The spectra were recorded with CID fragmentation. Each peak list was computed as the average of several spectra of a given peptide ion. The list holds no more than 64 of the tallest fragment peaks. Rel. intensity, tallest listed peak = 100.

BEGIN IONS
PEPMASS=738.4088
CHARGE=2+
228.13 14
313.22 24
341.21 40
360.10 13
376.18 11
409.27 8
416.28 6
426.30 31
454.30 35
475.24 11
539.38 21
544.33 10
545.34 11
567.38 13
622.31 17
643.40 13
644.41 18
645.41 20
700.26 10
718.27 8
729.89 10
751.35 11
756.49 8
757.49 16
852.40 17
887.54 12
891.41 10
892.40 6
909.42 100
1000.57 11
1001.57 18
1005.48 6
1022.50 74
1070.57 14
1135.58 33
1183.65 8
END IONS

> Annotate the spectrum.
228.13 → b3
313.22 → a4
341.21 → b4
376.18 → y3
426.30 → a5
454.30 → b5
475.24 → y4
539.38 → a6
567.38 → b6
622.31 → y5
729.89 → prec-NH3++
751.35 → y6
852.40 → y7
891.41 → y8-H2O
892.40 → y8-NH3
909.42 → y8
1005.48 → y9-NH3
1022.50 → y9
1135.58 → y10

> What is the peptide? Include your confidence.
GLGLILGTEFVDNK
Confidence: very strong

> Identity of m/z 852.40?
Assignment for m/z 852.40: y7, i.e. the last 7 residues (TEFVDNK), charge 1+.